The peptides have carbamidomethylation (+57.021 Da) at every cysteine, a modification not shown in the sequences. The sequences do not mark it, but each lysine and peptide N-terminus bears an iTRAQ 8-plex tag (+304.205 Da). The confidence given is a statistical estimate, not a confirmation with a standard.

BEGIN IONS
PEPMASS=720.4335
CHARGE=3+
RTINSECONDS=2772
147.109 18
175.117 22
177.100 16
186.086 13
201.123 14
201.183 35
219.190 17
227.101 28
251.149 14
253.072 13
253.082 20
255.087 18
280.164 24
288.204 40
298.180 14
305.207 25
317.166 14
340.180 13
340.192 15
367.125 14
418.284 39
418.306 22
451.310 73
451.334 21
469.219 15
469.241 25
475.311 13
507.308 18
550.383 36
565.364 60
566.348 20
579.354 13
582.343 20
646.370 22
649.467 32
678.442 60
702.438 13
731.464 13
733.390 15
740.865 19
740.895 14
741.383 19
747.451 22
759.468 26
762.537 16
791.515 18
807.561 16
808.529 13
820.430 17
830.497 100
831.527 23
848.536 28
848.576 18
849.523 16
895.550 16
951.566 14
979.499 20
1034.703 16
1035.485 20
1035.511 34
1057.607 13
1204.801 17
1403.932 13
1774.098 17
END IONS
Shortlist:
* VAGNLAPELEVLVVK	0.99
Mods: only the fixed ones
Molecular formula: C85[13C]14H171N23[15N]2O27
Fragment matches:
451.310 y1
475.311 b2
550.383 y2
646.370 b4
649.467 y3
731.464 a5
759.468 b5
762.537 y4
830.497 b6

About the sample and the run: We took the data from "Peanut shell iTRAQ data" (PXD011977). The sample derives from Arachis hypogaea. Sample conditions: run type: fraction series; material: shell; extract: high-pH reversed-phase peptide fraction; itraq channels: mixed treatment conditions. The digestion used trypsin. Mass spectrometer: TripleTOF 5600.